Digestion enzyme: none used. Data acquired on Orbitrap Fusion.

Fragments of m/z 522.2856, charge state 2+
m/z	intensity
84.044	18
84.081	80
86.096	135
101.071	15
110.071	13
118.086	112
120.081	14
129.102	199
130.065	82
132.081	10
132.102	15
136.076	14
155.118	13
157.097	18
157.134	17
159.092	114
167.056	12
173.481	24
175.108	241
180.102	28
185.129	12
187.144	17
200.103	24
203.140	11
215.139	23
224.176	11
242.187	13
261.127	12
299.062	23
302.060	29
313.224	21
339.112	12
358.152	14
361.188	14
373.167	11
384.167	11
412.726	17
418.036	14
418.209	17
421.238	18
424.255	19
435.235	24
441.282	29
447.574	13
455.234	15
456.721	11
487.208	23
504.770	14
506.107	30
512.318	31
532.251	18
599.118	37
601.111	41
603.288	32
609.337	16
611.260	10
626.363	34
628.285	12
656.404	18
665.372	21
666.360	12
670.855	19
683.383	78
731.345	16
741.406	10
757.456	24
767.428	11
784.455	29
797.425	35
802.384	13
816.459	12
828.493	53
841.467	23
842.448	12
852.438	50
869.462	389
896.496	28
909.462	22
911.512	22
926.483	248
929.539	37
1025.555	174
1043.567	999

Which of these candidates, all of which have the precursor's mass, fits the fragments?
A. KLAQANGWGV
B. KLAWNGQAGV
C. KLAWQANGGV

A. Matched b and y fragment ions: 17 for A, 9 for B and 9 for C.

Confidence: 99%
Interpreted peaks: imm(Q-NH3) at 84.04 | imm(K-NH3) at 84.08 | imm(L/I) at 86.10 | imm(Q) at 101.07 | y1 at 118.09 | y2-H2O at 157.10 | internal-LA-CO at 157.13 | imm(W) at 159.09 | y2 at 175.11 | internal-LA at 185.13 | internal-AQ at 200.10 | b2-H2O at 224.18 | b2 at 242.19 | b3 at 313.22 | internal-NGW at 358.15 | y3 at 361.19 | y4 at 418.21 | b4-NH3 at 424.26 | b8++ at 435.24 | b4 at 441.28 | b9-NH3++ at 455.23 | b5 at 512.32 | y5 at 532.25 | y6 at 603.29 | b6-NH3 at 609.34 | b6 at 626.36 | b7-H2O at 665.37 | b7-NH3 at 666.36 | b7 at 683.38 | y7 at 731.35 | y8 at 802.38 | a8 at 841.47 | b8-NH3 at 852.44 | b8 at 869.46 | b9-NH3 at 909.46 | b9 at 926.48 | precursor at 1043.57